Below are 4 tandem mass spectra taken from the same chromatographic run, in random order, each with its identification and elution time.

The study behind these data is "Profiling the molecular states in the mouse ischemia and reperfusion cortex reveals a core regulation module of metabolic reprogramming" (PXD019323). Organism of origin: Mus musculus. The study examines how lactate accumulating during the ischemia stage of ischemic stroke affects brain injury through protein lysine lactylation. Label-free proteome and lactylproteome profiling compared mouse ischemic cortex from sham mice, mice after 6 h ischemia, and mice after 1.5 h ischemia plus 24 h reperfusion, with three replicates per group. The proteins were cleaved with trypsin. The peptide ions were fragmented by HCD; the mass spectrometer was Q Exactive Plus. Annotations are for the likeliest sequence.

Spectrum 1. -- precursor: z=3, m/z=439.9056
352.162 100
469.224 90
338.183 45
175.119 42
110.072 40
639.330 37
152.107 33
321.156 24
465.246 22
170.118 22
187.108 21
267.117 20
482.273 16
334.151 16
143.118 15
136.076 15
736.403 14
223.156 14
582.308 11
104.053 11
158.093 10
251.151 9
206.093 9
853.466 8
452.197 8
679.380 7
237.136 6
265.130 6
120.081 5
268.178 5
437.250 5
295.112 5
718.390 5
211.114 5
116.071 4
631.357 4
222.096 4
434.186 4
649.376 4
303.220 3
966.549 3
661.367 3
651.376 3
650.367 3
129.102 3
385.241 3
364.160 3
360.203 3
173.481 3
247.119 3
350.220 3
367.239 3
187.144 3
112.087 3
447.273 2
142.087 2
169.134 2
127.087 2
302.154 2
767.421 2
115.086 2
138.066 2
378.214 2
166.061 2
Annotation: 352.162 (b3), 469.224 (y3), 338.183 (y2), 175.119 (y1), 110.072 (Imm-H), 639.330 (y5), 321.156 (y2-NH3), 465.246 (b4), 187.108 (a2), 267.117 (int(MY-CO)), 334.151 (b3-H2O), 136.076 (Imm-Y), 736.403 (b6), 223.156 (int(HI-CO)), 582.308 (y4), 104.053 (Imm-M), 158.093 (y1-NH3), 251.151 (int(HI)), 853.466 (y6), 452.197 (y3-NH3), 679.380 (b5), 237.136 (int(VH)), 437.250 (a4), 295.112 (int(MY)), 718.390 (b6-H2O), 966.549 (y7), 661.367 (b5-H2O), 350.220 (int(VHI)), 112.087 (Imm-R-NH3), 302.154 (int(GIM))
Peptide: DVHIK(+86.04)GIMYR - 90%
RT: 26.3 min

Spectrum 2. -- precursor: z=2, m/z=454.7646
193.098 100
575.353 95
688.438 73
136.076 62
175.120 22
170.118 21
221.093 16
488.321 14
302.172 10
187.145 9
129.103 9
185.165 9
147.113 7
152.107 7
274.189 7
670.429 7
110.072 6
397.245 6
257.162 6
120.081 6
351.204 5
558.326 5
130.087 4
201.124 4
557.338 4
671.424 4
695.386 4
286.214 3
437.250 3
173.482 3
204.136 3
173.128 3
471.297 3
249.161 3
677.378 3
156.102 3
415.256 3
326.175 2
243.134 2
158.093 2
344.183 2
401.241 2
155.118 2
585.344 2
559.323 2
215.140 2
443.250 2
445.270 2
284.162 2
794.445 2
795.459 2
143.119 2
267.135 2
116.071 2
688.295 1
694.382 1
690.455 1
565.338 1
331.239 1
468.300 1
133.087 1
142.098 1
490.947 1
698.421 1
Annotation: 193.098 (a2), 575.353 (y4), 688.438 (y5), 136.076 (Imm-Y), 175.120 (y1), 221.093 (b2), 488.321 (y3), 302.172 (int(SK(+86.04))), 274.189 (y2), 670.429 (y5-H2O), 397.245 (int(LSK(+86.04)-H2O)), 257.162 (y2-NH3), 558.326 (y4-NH3), 201.124 (int(LS)), 557.338 (y4-H2O), 173.128 (int(LS-CO)), 471.297 (y3-NH3), 415.256 (int(LSK(+86.04))), 158.093 (y1-NH3), 401.241 (int(SK(+86.04)V)), 284.162 (int(SK(+86.04)-H2O))
Peptide: GYLSK(+86.04)VR - 90%
RT: 17.9 min

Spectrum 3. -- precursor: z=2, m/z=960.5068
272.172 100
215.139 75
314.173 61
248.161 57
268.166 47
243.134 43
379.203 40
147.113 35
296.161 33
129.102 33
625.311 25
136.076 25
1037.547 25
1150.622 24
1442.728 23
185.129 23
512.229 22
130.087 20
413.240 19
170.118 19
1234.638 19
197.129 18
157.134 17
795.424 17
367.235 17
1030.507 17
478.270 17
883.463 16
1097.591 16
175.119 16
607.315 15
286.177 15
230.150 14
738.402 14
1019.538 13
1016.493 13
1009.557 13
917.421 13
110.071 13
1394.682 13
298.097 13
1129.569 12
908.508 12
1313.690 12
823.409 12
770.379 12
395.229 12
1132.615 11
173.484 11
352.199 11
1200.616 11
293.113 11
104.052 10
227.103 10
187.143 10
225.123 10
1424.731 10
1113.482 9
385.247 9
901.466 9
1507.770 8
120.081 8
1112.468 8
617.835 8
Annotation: 215.139 (a2), 314.173 (b3), 248.161 (y2), 243.134 (b2), 379.203 (y3), 147.113 (y1), 296.161 (b3-H2O), 129.102 (y1-H2O), 625.311 (int(LC(+57.02)HK(+86.04))), 136.076 (Imm-Y), 1037.547 (b8), 1150.622 (b9), 1442.728 (b11), 185.129 (int(IA)), 512.229 (int(C(+57.02)HK(+86.04))), 130.087 (y1-NH3), 413.240 (b4), 1234.638 (y9), 157.134 (int(IA-CO)), 795.424 (a7), 478.270 (y4), 883.463 (y7), 1097.591 (y8), 607.315 (y5), 286.177 (a3), 230.150 (y2-H2O), 1019.538 (b8-H2O), 1009.557 (a8), 110.071 (Imm-H), 1394.682 (y10), 298.097 (int(C(+57.02)H)), 1313.690 (b10), 823.409 (b7), 770.379 (y6), 395.229 (b4-H2O), 1132.615 (b9-H2O), 352.199 (int(HK(+86.04))), 293.113 (int(YE)), 104.052 (Imm-M), 225.123 (b2-H2O), 1424.731 (b11-H2O), 385.247 (a4), 1507.770 (y11), 617.835 (y9(2+))
Peptide: EIAVLC(+57.02)HK(+86.04)LYEVMTK - 90%
RT: 41.9 min

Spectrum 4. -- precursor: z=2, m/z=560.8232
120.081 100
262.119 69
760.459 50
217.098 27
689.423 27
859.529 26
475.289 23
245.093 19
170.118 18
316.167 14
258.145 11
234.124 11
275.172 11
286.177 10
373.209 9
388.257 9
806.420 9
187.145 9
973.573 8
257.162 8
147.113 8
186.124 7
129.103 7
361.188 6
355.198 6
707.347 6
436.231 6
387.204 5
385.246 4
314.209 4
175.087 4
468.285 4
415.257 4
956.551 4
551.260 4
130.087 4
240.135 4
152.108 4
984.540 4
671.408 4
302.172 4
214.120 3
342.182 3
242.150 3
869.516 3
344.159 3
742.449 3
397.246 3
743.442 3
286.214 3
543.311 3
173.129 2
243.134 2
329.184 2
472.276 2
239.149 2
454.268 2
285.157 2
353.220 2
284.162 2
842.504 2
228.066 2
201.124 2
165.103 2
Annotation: 120.081 (Imm-F), 262.119 (b2), 760.459 (y6), 689.423 (y5), 859.529 (y7), 475.289 (y4), 245.093 (b2-NH3), 258.145 (y2-NH3), 234.124 (a2), 275.172 (y2), 286.177 (int(AK(+86.04))), 373.209 (int(AK(+86.04)S)), 388.257 (y3), 973.573 (y8), 257.162 (y2-H2O), 147.113 (y1), 186.124 (int(NV-CO)), 129.103 (y1-H2O), 361.188 (b3), 355.198 (int(AK(+86.04)S-H2O)), 385.246 (int(VAK(+86.04))), 415.257 (int(K(+86.04)SL)), 956.551 (y8-NH3), 130.087 (y1-NH3), 671.408 (y5-H2O), 302.172 (int(K(+86.04)S)), 214.120 (int(NV)), 242.150 (int(LQ)), 344.159 (b3-NH3), 742.449 (y6-H2O), 397.246 (int(K(+86.04)SL-H2O)), 543.311 (int(K(+86.04)SLQ)), 173.129 (int(SL-CO)), 329.184 (int(SLQ)), 472.276 (int(VAK(+86.04)S)), 285.157 (int(NVA)), 284.162 (int(K(+86.04)S-H2O)), 842.504 (y7-NH3), 201.124 (int(SL))
Peptide: FNVAK(+86.04)SLQK - 90%
RT: 21.6 min